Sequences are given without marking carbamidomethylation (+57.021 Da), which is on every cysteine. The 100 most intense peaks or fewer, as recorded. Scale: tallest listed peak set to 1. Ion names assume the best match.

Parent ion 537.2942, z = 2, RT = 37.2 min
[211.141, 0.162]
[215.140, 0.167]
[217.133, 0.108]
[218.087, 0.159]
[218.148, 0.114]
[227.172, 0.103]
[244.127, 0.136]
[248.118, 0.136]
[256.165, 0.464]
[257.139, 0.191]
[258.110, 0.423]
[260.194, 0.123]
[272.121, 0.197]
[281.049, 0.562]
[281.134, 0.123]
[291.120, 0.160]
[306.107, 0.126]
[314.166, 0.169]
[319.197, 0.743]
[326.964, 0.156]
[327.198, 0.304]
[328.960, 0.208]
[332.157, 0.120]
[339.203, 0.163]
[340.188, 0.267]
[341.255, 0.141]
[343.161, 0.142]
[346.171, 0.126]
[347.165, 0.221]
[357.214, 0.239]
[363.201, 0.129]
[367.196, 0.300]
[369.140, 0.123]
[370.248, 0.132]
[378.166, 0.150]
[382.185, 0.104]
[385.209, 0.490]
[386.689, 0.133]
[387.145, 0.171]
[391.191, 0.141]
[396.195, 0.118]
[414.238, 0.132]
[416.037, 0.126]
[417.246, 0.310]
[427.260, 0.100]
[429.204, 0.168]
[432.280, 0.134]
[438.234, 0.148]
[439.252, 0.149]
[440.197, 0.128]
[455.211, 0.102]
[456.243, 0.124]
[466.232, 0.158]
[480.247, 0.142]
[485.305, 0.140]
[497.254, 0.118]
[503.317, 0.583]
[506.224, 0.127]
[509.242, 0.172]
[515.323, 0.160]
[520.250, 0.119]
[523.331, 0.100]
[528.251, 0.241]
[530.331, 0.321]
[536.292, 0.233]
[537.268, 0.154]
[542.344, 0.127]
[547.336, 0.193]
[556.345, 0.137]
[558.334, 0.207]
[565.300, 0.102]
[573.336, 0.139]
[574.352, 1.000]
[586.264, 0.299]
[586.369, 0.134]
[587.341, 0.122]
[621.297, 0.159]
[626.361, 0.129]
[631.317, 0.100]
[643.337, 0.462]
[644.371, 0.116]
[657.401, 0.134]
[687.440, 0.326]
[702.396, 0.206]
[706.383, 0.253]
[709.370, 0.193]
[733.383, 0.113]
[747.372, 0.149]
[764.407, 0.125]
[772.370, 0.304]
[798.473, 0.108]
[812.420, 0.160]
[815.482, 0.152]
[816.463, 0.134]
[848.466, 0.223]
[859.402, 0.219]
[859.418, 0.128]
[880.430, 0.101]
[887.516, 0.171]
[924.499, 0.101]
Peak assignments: y3 +ATK = 319.197, y4 +L = 432.280, y5 +A = 503.317, y6 +A = 574.352, y7 +I = 687.440, y9 +AE = 887.516, b3 +DAA = 258.110, b4 +E = 387.145, y5-H2O = 485.305, y6-H2O = 556.345, y8-H2O = 798.473, b4-H2O = 369.140, internal-IAA = 256.165, internal-AAE = 272.121, internal-ALAT = 357.214, internal-AAEI = 385.209
Ranking:
1. DAAEIAALATK (confident, 99%)
Modifications: none; Intensity explained: 28%; Cleavages seen: 7 of 10

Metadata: The origin of the sample is Arabidopsis thaliana. The digestion used trypsin. Instrument | maXis.